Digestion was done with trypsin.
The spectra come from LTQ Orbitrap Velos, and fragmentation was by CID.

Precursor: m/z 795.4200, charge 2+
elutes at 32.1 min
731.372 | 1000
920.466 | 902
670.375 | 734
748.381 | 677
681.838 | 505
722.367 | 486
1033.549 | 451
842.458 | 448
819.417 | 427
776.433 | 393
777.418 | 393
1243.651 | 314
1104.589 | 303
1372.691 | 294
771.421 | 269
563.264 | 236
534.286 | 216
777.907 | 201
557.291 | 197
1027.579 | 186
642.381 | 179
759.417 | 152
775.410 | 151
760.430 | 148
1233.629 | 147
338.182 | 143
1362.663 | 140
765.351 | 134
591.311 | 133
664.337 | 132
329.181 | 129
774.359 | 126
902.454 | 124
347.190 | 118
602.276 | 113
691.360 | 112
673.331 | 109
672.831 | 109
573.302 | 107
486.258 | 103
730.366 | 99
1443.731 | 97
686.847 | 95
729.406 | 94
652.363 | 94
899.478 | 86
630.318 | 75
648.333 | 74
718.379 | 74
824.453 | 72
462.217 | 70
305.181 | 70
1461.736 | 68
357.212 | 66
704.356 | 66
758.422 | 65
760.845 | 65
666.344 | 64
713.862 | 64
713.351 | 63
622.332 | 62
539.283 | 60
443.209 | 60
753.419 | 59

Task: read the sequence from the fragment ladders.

The precursor appears at m/z 795.4200 with charge 2+; its neutral mass is 1588.825 Da.

y series read C-terminus first; origin at water plus a proton (19.018):
y ion 347.190: +328.172 = residues left unassigned
y ion 462.217: +115.027 = D
y ion 563.264: +101.047 = T
y ion 691.360: +128.096 = K
y ion 748.381: +57.021 = G
y ion 819.417: +71.036 = A
y ion 920.466: +101.049 = T
y ion 1033.549: +113.083 = L/I
y ion 1104.589: +71.040 = A
y ion 1233.629: +129.040 = E
y ion 1362.663: +129.034 = E
y ion 1461.736: +99.073 = V
Last y -> MH+ (whole peptide): 128.10 = K

For the b series, read from the N-terminus and start from a proton (1.007):
b ion 357.212: +356.205 = residues left unassigned
b ion 486.258: +129.046 = E
b ion 557.291: +71.033 = A
b ion 670.375: +113.084 = L/I
b ion 771.421: +101.046 = T
b ion 842.458: +71.037 = A
b ion 899.478: +57.020 = G
b ion 1027.579: +128.101 = K
b ion 1243.651: +216.072 = a gap, perhaps D + T, or E + S
b ion 1372.691: +129.040 = E
b ion 1443.731: +71.040 = A
End of the b ladder to MH+ - H2O: 128.09 = K

The assignment is KVEEAITAGKTDEAK, and calculation gives its mass as 1588.831 Da. The ladders do not distinguish L from I.

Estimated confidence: very high
Marked peaks: y3 = 347.190, y4 = 462.217, y5 = 563.264, y6 = 691.360, y7 = 748.381, y8 = 819.417, y9 = 920.466, y10 = 1033.549, y11 = 1104.589, y12 = 1233.629, y13 = 1362.663, y13^2 = 681.838, y14 = 1461.736, y14^2 = 731.372, b3 = 357.212, b4 = 486.258, b5 = 557.291, b6 = 670.375, b7 = 771.421, b8 = 842.458, b9 = 899.478, b10 = 1027.579, b12 = 1243.651, b12^2 = 622.332, b13 = 1372.691, b13^2 = 686.847, b14 = 1443.731, b14^2 = 722.367, y3-H2O = 329.181, y7-H2O = 730.366, y9-H2O = 902.454, y13-H2O^2 = 672.831, y13-NH3^2 = 673.331, b5-H2O = 539.283, b6-H2O = 652.363, b7-H2O = 753.419, b8-H2O = 824.453, a6 = 642.381, internal EEAI = 443.209